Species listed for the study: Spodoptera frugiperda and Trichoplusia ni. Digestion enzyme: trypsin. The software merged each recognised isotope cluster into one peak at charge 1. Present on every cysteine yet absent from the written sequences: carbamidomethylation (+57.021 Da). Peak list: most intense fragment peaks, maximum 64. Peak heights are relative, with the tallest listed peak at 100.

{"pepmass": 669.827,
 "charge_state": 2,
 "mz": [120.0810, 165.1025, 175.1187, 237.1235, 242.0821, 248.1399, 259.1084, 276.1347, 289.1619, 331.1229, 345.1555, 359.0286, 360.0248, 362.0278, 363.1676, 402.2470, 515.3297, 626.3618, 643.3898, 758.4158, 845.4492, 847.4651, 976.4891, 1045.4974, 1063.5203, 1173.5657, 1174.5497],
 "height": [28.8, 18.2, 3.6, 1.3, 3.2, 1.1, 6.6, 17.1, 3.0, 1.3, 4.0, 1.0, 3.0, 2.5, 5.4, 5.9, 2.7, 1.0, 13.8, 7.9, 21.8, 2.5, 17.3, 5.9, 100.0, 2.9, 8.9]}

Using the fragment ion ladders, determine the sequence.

Precursor: m/z 669.827; charge: 2+; neutral mass: 1337.639 Da.

y series, read from the C-terminus, beginning at water plus a proton (19.018):
y1 175.1187: +156.1009 = R
y2 289.1619: +114.0432 = N
y3 402.2470: +113.0851 = L/I
y4 515.3297: +113.0827 = L/I
y5 643.3898: +128.0601 = Q
y6 758.4158: +115.0260 = D
y7 845.4492: +87.0334 = S
y8 976.4891: +131.0399 = M
y9 1063.5203: +87.0312 = S
Mass difference, last y ion to MH+: 275.13 = a mass that would fit F + Q, or K + M(+15.99)

b series, reading in from the N-terminus, initial value a proton (1.007):
b2 276.1347: +275.1274 = a mass that would fit F + Q, or K + M(+15.99)
b3 363.1676: +87.0329 = S

Reading, N- to C-terminus: <gap 275.1274>SMSDQLLNR (unresolved stretches are given as masses). Any L could be I.

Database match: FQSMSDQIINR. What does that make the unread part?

FQ accounts for the 275.1274 gap (calc. 275.127).
Peptide mass: 1337.640 Da (calculated).

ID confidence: confident
Fragment annotation: 120.08 = F immonium; 175.12 = y1; 248.14 = a2; 259.11 = b2-NH3; 276.13 = b2; 289.16 = y2; 331.12 = internal-SDQ; 345.16 = b3-H2O; 363.17 = b3; 402.25 = y3; 515.33 = y4; 626.36 = y5-NH3; 643.39 = y5; 758.42 = y6; 845.45 = y7; 976.49 = y8; 1063.52 = y9; 1173.57 = y10-H2O; 1174.55 = y10-NH3